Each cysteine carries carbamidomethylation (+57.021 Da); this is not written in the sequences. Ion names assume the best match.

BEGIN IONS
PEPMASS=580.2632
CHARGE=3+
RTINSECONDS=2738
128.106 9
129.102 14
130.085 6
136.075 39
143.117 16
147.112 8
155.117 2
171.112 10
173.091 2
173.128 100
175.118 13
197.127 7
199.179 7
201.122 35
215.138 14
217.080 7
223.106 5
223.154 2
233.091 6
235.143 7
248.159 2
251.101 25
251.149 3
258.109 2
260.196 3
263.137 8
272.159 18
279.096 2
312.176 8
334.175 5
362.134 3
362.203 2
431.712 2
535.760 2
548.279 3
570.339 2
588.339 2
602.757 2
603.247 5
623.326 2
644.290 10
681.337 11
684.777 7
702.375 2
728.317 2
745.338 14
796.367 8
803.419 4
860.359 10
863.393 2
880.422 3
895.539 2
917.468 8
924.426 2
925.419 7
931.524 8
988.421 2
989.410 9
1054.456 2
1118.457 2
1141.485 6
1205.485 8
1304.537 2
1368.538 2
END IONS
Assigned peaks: 175.118 = y1, 312.176 = y2, 644.290 = y5, 745.338 = y6, 860.359 = y7, 989.410 = y8, 1118.457 = y9, 1205.485 = y10, 603.247 = y10 2+, 1368.538 = y11, 684.777 = y11 2+, 201.122 = b2, 272.159 = b3, 681.337 = y6-CH4SO, 728.317 = y6-NH3, 796.367 = y7-CH4SO, 1054.456 = y9-CH4SO, 1141.485 = y10-CH4SO, 1304.537 = y11-CH4SO, 173.128 = a2, 143.117 = internal-VA-CO, 171.112 = internal-VA, 217.080 = internal-SE, 223.106 = internal-YS-CO, 233.091 = internal-YS-H2O, 235.143 = internal-VY-CO, 251.101 = internal-YS, 263.137 = internal-VY, 334.175 = internal-AVY, 136.075 = imm(Y)
Best hit: TVAVYSEQ[+0.9840]DTGQM[+15.9949]HR
Confidence: near certain
Not ruled out: n/a
Calculated monoisotopic mass: 1737.7628 Da; Intensity explained: 73%; Measured neutral mass: 1737.768 Da; Order not shown by the fragments: T1-V2, G11-M13

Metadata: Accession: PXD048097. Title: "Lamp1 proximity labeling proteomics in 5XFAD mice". Source organism: Mus musculus. The enzyme used for digestion was trypsin. The instrument in this experiment was Q Exactive; ions were fragmented by HCD.